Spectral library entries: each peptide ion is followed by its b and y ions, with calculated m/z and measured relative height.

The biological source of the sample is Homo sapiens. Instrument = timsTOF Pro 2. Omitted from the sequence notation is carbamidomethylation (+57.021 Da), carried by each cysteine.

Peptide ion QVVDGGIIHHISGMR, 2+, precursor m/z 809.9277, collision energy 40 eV
363.181 <100> y3
563.297 <75> y5
327.203 <66> b3
442.230 <62> b4
1292.653 <42> y12
837.415 <38> y7
450.213 <28> y4
669.357 <28> b7
700.356 <25> y6
1391.721 <13> y13
950.499 <12> y8
1177.626 <12> y11

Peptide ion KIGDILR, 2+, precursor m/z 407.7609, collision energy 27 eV
573.336 <100> y5
401.287 <58> y3
686.420 <37> y6
299.208 <28> b3
516.314 <6> y4

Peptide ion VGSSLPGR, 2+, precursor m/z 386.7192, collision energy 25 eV
673.363 <100> y7
616.341 <83> y6
329.193 <76> y3
598.320 <70> b7
442.277 <52> y4
529.309 <52> y5

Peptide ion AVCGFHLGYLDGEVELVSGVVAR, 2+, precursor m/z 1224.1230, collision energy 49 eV
1005.461 <100> b9
1028.610 <48> y10
785.376 <41> b7
1662.870 <41> y16
672.292 <35> b6
588.346 <28> y6
800.499 <13> y8

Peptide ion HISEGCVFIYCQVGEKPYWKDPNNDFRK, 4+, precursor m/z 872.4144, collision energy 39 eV
890.395 <100> b15++
1222.576 <85> y19++
1352.652 <85> y21++
251.150 <84> b2
465.711 <75> b8++
1141.045 <75> y18++
783.345 <61> b7
445.728 <52> y7++
392.176 <42> b7++
790.386 <40> y12++
603.784 <33> b10++
854.434 <32> y13++
947.466 <28> y15++
1043.498 <28> b9
342.642 <24> b6++
450.282 <24> y3
1579.765 <12> y12
890.448 <11> y7
930.414 <11> b8

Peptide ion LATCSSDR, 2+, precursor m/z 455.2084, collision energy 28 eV
464.210 <100> y4
725.288 <73> y6
796.325 <43> y7
624.241 <32> y5
735.298 <29> b7
446.207 <24> b4
377.178 <22> y3
290.146 <10> y2
533.239 <4> b5

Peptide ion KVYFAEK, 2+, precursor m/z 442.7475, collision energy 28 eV
494.261 <100> y4
657.324 <81> y5
347.193 <68> y3
276.155 <50> y2
756.393 <47> y6
538.302 <11> b4
609.340 <11> b5
738.382 <11> b6
391.234 <5> b3

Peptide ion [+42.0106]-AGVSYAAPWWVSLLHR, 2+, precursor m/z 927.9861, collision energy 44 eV
591.277 <100> b6
270.145 <52> b3
520.240 <52> b5
538.346 <48> y4
357.177 <47> b4
1585.827 <47> y13
1264.695 <45> y10
625.378 <34> y5
425.262 <29> y3
910.526 <27> y7
1193.658 <27> y9
1335.732 <18> y11
724.446 <9> y6
312.178 <8> y2
662.314 <8> b7
1498.795 <8> y12

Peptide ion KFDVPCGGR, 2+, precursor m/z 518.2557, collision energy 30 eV
546.245 <100> y5
645.314 <72> y6
449.193 <33> y4
760.341 <31> y7
907.409 <29> y8
276.171 <27> b2
490.266 <20> b4
289.162 <16> y3
587.319 <14> b5
391.198 <6> b3
804.371 <6> b7

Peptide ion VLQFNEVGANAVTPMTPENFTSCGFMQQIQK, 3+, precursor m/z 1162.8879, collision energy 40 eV
1072.484 <100> y18++
275.171 <66> y2
1343.695 <59> b13
1123.008 <53> y19++
388.255 <44> y3
488.287 <44> b4
1072.542 <44> b10
1139.534 <42> y9
516.314 <39> y4
1208.061 <39> y21++
775.413 <38> y6
1265.082 <35> y22++
731.372 <34> b6
644.373 <33> y5
830.441 <29> b7
922.482 <29> y7
1242.648 <27> b12
907.914 <22> y15++
958.438 <22> y16++
602.330 <19> b5
958.499 <17> b9
979.503 <16> y8
1672.836 <16> b16
1327.613 <16> y11
1329.111 <16> y24++
1143.579 <15> b11
341.218 <14> b3
1573.723 <14> y28++
1172.542 <9> y20++
1226.566 <7> y10
1571.789 <7> b15

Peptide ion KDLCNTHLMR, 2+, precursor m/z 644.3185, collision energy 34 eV
931.424 <100> y7
1044.508 <92> y8
306.159 <87> y2
556.302 <85> y4
631.287 <56> b5
771.393 <56> y6
419.243 <48> y3
657.350 <40> y5
1159.535 <40> y9
732.334 <23> b6